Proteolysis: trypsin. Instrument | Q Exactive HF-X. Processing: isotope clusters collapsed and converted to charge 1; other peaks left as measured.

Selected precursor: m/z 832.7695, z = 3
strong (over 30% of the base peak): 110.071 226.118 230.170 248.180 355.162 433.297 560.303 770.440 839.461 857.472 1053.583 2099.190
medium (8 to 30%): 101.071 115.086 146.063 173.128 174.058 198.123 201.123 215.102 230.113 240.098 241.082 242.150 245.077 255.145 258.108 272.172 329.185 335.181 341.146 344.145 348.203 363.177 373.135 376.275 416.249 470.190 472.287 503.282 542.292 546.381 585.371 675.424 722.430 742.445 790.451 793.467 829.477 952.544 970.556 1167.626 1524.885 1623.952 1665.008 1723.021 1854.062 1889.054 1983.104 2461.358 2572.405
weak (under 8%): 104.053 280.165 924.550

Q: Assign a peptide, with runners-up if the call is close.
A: (+42.01)-MDPQEMVVK(+229.16)NPYAHISIPR
Est. probability: 99%

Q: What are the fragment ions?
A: 101.07 is imm Q, 104.05 is imm M, 110.07 is imm H, 146.06 is a1, 174.06 is b1, 230.17 is cleaved tag, 255.15 is y2-NH3, 272.17 is y2, 341.15 is int DPQ, 355.16 is int PQE, 470.19 is int DPQE, 472.29 is y4, 585.37 is y5, 722.43 is y6, 793.47 is y7, 1053.58 is y9, 1167.63 is y10, 1524.89 is y11, 1623.95 is y12, 1723.02 is y13, 1854.06 is y14, 1983.10 is y15

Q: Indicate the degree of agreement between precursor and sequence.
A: The calculated m/z comes out at 832.7695, for an error of 0.0 ppm.

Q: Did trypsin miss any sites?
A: The number of missed sites is 1: after K9.

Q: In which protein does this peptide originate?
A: Cysteine-rich tail protein 1 (CYSRT1, A8MQ03), residues 1 to 19.

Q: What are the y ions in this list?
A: y2, y4, y5, y6, y7, y9, y10, y11, y12, y13, y14 and y15.